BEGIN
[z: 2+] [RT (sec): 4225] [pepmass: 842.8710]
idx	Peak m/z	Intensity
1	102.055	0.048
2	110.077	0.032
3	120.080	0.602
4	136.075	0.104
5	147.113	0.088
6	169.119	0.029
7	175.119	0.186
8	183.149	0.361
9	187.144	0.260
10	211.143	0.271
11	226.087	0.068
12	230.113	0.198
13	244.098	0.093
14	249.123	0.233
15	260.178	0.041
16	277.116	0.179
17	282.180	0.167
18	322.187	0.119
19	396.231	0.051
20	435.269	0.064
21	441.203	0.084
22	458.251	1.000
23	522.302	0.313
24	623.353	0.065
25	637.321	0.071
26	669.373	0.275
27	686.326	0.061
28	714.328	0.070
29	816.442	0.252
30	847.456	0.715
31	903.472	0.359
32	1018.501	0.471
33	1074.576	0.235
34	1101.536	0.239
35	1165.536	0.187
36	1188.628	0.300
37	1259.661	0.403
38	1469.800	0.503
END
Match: FENEM(+15.99)DSFFSLFR - secure, 99%
Monoisotopic mass: 1683.7239 Da | Intensity explained: 40% | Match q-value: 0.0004 | Measured neutral mass: 1683.727 Da | Stretches of unproven order: F1-E2, N3-E4
Fragment matches: 175.119 is y1+, 322.187 is y2+, 435.269 is y3+, 522.302 is y4+, 669.373 is y5+, 816.442 is y6+, 903.472 is y7+, 1018.501 is y8+, 1165.536 is y9+, 277.116 is b2+, 1101.536 is y9-CH4SO+, 249.123 is a2+, 102.055 is Imm-E, 120.080 is Imm-F

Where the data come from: enzyme=trypsin.